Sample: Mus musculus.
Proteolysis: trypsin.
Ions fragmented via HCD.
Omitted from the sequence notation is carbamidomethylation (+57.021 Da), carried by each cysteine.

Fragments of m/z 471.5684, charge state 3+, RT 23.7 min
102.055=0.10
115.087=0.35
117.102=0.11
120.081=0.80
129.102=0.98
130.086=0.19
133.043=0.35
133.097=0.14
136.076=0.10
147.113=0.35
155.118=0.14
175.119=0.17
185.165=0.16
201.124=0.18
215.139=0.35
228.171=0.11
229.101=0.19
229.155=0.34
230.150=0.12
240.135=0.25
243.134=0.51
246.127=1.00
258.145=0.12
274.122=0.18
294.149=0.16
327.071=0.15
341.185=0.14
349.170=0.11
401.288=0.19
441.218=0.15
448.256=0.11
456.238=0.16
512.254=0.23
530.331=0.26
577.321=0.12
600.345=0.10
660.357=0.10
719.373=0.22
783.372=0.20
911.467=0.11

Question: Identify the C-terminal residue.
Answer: Lysine (K).

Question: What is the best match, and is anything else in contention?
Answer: CLVEKGDVAFM[+15.9949]K
ID confidence: 99%
Close rivals: none found

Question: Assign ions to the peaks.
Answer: 147.113 -> y1, 294.149 -> y2, 441.218 -> y3, 512.254 -> y4, 783.372 -> y7, 911.467 -> y8, 456.238 -> y8^2, 274.122 -> b2, 129.102 -> y1-H2O, 130.086 -> y1-NH3, 230.150 -> y2-CH4SO, 448.256 -> y4-CH4SO, 719.373 -> y7-CH4SO, 133.043 -> a1, 246.127 -> a2, 102.055 -> imm(E), 120.081 -> imm(F)

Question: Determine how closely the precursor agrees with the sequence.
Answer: Error -0.4 ppm vs. calculated m/z 471.5686.

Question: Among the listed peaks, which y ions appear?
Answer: y1, y2, y3, y4, y7 and y8.

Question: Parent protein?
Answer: Inhibitor of carbonic anhydrase (Inhca, Q9DBD0), residues 545 to 556.